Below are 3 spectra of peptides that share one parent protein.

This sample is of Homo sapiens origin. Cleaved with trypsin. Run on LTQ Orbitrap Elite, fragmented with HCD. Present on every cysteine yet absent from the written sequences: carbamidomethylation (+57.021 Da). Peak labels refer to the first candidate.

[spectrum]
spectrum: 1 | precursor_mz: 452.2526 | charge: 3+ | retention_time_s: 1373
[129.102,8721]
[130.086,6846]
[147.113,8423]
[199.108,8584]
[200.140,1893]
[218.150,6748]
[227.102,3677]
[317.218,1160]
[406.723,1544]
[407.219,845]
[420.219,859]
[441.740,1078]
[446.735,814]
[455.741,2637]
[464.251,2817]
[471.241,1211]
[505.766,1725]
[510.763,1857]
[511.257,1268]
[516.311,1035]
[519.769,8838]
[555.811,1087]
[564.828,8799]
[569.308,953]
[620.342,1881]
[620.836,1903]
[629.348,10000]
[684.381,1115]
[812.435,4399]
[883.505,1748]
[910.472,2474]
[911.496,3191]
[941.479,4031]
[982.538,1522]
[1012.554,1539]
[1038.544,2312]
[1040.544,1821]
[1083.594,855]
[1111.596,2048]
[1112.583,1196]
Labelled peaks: 147.113 [y1 +K]; 218.150 [y2 +A]; 317.218 [y3 +V]; 516.311 [y5 +AQ]; 564.828 [y10++]; 629.348 [y11++ +E]; 227.102 [b2 +PE]; 420.219 [b7++]; 910.472 [b8 +A]; 455.741 [b8++]; 519.769 [b9++ +Q]; 569.308 [b10++ +V]; 129.102 [y1-H2O]; 130.086 [y1-NH3]; 200.140 [y2-H2O]; 620.342 [y11-H2O++]; 620.836 [y11-NH3++]; 446.735 [b8-H2O++]; 510.763 [b9-H2O++]; 511.257 [b9-NH3++]; 199.108 [a2]
Possible sequences:
1) PESQQRLAQVAK - almost certain, 99%

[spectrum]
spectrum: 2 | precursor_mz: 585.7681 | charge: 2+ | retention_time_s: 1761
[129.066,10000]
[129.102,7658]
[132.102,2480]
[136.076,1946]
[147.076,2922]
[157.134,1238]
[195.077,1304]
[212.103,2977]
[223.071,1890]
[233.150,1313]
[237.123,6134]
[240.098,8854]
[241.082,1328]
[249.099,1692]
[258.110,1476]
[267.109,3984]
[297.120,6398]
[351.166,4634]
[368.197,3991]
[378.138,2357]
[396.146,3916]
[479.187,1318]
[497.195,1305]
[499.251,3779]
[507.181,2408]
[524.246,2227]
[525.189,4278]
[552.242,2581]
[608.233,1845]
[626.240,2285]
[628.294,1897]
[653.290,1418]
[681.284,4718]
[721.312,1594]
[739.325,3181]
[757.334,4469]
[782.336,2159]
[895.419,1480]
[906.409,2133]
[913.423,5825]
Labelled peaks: 132.102 [y1 +L]; 233.150 [y2 +T]; 499.251 [y4 +HE]; 628.294 [y5 +E]; 757.334 [y6 +E]; 913.423 [y8 +GV]; 258.110 [b2 +EQ]; 739.325 [y6-H2O]; 895.419 [y8-H2O]; 240.098 [b2-H2O]; 241.082 [b2-NH3]; 297.120 [b3-H2O]; 497.195 [int EHET]; 525.189 [int EEHE]
Possible sequences:
1) EQGVEEHETL - almost certain, 99%

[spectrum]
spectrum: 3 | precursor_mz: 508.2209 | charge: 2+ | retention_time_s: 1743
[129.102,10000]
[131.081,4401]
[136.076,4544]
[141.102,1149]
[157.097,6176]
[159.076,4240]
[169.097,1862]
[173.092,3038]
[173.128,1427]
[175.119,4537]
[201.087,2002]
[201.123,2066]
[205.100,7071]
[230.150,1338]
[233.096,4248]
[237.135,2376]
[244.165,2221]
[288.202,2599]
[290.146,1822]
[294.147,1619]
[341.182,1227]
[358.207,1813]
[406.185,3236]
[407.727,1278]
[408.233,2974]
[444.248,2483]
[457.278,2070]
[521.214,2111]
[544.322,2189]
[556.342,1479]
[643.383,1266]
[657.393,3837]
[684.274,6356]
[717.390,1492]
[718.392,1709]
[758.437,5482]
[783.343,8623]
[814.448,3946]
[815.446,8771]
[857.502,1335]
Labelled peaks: 175.119 [y1 +R]; 406.185 [y3 +AC]; 521.214 [y4 +D]; 684.274 [y5 +Y]; 783.343 [y6 +V]; 233.096 [b2 +TM]; 205.100 [a2]; 136.076 [imm. Y]
Possible sequences:
1) TMVYDACR - almost certain, 99%

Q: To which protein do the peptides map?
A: Talin-1 (TLN1, Q9Y490).